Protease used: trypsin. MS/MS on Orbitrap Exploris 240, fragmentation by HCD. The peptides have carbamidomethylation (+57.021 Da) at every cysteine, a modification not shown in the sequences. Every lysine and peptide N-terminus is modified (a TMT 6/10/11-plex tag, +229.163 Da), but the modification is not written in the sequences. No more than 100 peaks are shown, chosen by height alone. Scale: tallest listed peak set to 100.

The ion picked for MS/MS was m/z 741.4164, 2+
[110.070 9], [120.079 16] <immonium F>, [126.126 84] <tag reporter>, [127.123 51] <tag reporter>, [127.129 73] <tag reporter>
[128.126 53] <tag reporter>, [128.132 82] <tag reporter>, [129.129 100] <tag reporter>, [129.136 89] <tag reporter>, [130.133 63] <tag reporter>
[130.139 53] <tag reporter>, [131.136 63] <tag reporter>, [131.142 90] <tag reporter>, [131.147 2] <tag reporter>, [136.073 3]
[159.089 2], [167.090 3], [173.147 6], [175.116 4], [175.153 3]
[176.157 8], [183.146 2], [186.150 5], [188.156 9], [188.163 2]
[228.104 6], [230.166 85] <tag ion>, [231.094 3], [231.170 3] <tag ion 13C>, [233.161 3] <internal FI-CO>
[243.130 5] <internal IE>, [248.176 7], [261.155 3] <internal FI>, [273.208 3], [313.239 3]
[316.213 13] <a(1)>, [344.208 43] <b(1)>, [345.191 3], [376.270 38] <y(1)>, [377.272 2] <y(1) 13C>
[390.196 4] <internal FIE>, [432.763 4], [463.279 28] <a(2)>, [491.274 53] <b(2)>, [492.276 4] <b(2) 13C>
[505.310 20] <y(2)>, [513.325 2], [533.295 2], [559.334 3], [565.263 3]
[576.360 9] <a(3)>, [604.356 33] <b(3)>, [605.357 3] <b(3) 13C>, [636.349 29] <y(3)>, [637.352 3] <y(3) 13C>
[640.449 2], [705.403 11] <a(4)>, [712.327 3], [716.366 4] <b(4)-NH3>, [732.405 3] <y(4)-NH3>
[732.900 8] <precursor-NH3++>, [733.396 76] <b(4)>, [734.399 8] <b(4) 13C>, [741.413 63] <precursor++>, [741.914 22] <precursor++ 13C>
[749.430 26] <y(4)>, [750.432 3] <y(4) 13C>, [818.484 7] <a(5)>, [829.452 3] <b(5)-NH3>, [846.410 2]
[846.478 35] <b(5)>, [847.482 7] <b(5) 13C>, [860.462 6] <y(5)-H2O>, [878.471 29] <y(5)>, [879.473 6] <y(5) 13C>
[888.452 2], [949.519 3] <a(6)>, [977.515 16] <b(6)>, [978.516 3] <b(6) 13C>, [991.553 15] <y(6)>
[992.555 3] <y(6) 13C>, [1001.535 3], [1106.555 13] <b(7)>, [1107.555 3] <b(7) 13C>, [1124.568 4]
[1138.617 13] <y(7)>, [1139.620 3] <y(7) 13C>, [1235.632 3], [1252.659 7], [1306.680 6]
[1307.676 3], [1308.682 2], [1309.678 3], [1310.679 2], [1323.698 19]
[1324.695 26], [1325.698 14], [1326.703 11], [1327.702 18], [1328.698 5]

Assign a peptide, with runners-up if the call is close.
NFIELMEK
Reliability: almost certain, 99%